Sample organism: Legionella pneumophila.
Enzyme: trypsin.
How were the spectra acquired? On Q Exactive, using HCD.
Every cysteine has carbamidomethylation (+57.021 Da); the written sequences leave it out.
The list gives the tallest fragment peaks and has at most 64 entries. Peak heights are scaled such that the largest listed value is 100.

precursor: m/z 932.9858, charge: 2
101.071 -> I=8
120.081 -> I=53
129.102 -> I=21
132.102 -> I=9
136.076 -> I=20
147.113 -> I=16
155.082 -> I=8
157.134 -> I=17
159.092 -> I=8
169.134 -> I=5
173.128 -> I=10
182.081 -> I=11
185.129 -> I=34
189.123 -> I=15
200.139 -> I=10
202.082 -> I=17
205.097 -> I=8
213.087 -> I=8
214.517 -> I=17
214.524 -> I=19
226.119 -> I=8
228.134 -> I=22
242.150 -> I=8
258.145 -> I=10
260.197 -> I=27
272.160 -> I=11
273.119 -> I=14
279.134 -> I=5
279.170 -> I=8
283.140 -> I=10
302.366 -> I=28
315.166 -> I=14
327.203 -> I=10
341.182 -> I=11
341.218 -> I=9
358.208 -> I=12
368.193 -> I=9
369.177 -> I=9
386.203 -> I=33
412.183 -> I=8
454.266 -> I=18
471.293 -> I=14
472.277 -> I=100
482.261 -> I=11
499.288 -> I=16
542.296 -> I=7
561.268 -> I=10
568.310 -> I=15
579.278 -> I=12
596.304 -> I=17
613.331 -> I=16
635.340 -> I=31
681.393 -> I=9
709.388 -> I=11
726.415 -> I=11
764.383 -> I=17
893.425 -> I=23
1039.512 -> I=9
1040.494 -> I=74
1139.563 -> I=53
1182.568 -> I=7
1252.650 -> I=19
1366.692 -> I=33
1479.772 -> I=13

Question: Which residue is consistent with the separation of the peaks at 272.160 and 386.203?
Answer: The spacing of 114.043 matches asparagine (N), whose residue mass is 114.043.

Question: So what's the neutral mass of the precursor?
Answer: 1863.957 Da, obtained as 2 × (m/z − 1.00728).

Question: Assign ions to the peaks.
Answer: 147.113 -> y1 +K; 260.197 -> y2 +L; 472.277 -> y4 +PD; 635.340 -> y5 +Y; 764.383 -> y6 +Q(+0.98); 893.425 -> y7 +E; 1040.494 -> y8 +F; 1139.563 -> y9 +V; 1252.650 -> y10 +L; 1366.692 -> y11 +N; 1479.772 -> y12 +L; 185.129 -> b2 +IA; 272.160 -> b3 +S; 386.203 -> b4 +N; 499.288 -> b5 +L; 613.331 -> b6 +N; 726.415 -> b7 +L; 129.102 -> y1-18; 454.266 -> y4-18; 368.193 -> b4-18; 369.177 -> b4-17; 482.261 -> b5-17; 596.304 -> b6-17; 709.388 -> b7-17; 157.134 -> a2; 358.208 -> a4; 471.293 -> a5; 200.139 -> internal-NL-28; 202.082 -> internal-SN; 213.087 -> internal-PD; 228.134 -> internal-NL; 273.119 -> internal-ASN; 315.166 -> internal-SNL; 327.203 -> internal-NLV; 341.218 -> internal-LNL; 120.081 -> immonium F; 136.076 -> immonium Y

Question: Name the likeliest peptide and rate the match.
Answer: IASNLNLVFEQ(+0.98)YPDLK (firm, 99%)

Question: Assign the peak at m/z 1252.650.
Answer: Peak at m/z 1252.650, assigned y10: the last 10 residues (LVFEQYPDLK), charge 1+.

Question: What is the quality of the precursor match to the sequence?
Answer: Calculated m/z: 932.9882; error: -2.6 ppm.

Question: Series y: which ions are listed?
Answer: y1, y2, y4, y5, y6, y7, y8, y9, y10, y11 and y12.